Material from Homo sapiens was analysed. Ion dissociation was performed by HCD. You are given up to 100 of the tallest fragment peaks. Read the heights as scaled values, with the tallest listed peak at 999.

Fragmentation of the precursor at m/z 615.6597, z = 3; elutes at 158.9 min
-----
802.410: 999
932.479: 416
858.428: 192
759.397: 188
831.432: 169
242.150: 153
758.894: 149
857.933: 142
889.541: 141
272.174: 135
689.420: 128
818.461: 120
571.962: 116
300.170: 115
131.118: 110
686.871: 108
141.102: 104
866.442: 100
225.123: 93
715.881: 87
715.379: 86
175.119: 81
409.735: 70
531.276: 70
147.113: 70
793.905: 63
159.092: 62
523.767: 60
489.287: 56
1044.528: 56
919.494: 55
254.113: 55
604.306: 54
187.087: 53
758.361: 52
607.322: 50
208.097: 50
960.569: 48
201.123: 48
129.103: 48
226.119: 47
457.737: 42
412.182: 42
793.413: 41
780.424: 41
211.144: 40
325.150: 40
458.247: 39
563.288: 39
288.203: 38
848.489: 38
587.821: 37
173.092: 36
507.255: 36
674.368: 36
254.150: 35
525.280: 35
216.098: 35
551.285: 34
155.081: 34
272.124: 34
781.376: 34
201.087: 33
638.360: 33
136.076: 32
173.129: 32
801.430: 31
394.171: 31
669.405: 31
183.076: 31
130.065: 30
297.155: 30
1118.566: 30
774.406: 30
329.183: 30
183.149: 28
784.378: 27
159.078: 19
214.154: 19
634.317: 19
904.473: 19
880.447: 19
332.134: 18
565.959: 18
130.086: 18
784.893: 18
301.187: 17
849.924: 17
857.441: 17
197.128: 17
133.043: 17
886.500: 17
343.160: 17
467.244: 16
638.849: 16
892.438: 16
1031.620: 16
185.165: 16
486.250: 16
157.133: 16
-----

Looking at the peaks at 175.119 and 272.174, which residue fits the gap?
Difference 97.055, in line with proline (P) (residue mass 97.053).

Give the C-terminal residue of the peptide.
Arginine [R].

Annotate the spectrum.
| m/z | ion |
|---|---|
| 175.12 | y1 |
| 272.17 | y2 |
| 818.46 | y6 |
| 409.74 | y6^2 |
| 467.24 | y7^2 |
| 531.28 | y8^2 |
| 587.82 | y9^2 |
| 686.87 | y11^2 |
| 715.38 | y12^2 |
| 758.89 | y13^2 |
| 802.41 | y14^2 |
| 866.44 | y15^2 |
| 242.15 | b2 |
| 329.18 | b3 |
| 801.43 | y6-NH3 |
| 458.25 | y7-H2O^2 |
| 1044.53 | y8-NH3 |
| 793.41 | y14-H2O^2 |
| 793.91 | y14-NH3^2 |
| 857.44 | y15-H2O^2 |
| 857.93 | y15-NH3^2 |
| 225.12 | b2-NH3 |
| 214.15 | a2 |
| 301.19 | a3 |
| 155.08 | int(GP) |
| 216.10 | int(QS) |
| 343.16 | int(SGPT) |
| 136.08 | Imm-Y |
| 715.88 | y12^2 M+1 |
| 759.40 | y13^2 M+1 |
| 858.43 | y15-NH3^2 M+1 |

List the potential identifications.
IQSSGPTIQDYLNRPR (99%)

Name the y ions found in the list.
y1, y2, y6, y7, y8, y9, y11, y12, y13, y14 and y15.

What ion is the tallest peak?
m/z: 802.410 | Ion: y14^2 | Description: the last 14 residues (SSGPTIQDYLNRPR), charge 2+

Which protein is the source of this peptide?
Protein FAM133B (FAM133B, Q5BKY9), residues 23 to 38.